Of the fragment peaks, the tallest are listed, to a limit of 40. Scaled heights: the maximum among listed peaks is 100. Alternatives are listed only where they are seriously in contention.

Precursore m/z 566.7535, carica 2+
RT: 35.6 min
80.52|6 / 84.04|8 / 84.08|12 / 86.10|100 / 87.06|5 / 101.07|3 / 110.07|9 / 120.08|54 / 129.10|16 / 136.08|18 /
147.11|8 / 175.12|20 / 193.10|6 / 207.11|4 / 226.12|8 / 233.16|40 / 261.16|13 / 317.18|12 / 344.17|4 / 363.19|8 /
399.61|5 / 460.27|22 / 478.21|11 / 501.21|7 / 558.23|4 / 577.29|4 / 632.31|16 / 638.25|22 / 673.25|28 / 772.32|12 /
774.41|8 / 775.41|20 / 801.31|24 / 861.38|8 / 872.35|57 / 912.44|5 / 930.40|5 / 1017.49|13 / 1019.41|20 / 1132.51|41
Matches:
* IFAYC[+57.0215]DTDK | confident, 99%
Monoisotopic mass: 1131.4907 Da
Mass error: +1.6 ppm
Share of listed intensity explained: 59%
Backbone bonds with an ion: 7 of 8
Source protein: EF-hand domain-containing protein (A0A5K4FCW1)
Order not fixed by the main ion series: T7-D8
Interpreted peaks:
- 86.10: imm(L/I)
- 872.35: y7
- 120.08: imm(F)
- 233.16: a2
- 801.31: y6
- 638.25: y5
- 1019.41: y8
- 136.08: imm(Y)
- 129.10: y1-18
- 261.16: b2
- 84.08: imm(K-17)
- 478.21: y4
- 363.19: y3
- 147.11: y1
- 501.21: y8-18^2+

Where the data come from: The sample under study is from Schistosoma mansoni. Conditions of this sample: material: esophageal fragment; time: adult, 45 days after mouse infection. Enzyme used for proteolysis: trypsin.